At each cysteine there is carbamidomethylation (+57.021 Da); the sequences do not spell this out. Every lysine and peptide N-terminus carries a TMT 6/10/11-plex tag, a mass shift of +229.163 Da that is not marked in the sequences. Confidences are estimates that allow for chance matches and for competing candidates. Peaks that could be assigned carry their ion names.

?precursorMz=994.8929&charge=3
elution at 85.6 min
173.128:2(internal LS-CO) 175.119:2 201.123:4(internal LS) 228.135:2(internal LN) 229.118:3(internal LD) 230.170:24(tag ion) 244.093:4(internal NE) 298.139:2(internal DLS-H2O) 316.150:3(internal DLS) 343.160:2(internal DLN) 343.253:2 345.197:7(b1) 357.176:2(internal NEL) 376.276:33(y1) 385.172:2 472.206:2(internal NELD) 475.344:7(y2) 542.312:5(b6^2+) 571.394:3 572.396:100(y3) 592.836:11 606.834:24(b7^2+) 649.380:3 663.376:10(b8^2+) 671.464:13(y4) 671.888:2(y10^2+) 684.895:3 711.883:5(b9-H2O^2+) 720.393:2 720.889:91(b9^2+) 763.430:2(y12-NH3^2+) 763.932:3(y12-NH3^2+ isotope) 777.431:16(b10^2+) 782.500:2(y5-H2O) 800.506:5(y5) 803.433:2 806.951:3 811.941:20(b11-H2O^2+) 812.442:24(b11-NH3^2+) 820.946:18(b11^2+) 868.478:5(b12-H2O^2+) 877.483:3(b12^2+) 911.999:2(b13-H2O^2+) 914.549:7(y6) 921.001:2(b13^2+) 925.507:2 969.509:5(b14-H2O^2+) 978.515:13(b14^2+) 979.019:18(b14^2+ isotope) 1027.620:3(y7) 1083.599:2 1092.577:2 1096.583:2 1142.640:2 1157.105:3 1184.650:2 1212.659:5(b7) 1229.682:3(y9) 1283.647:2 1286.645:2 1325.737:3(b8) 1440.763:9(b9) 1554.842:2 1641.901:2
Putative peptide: DKLD[-18.0106]GNELDLSLSDLNEVPVK
P(correct): 0.80

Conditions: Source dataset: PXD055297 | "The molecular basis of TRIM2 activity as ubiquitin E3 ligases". The study covers Homo sapiens and Mus musculus. The study identifies ubiquitination substrates of the E3 ligase TRIM2 with ubiquitin-specific proximity labelling and TMT proteomics in transfected HEK293-T cells, maps TMEM106B ubiquitination sites and interactors, and profiles the full proteome of wild type versus TRIM2/TRIM3 double knockout mouse stem cell-derived neurons. Recorded for this sample: method: TMT isobaric labelling, high pH reversed-phase fractionation, nanoLC-MS/MS DDA; fraction: fraction 11. Enzyme: trypsin. Fragmentation type: HCD.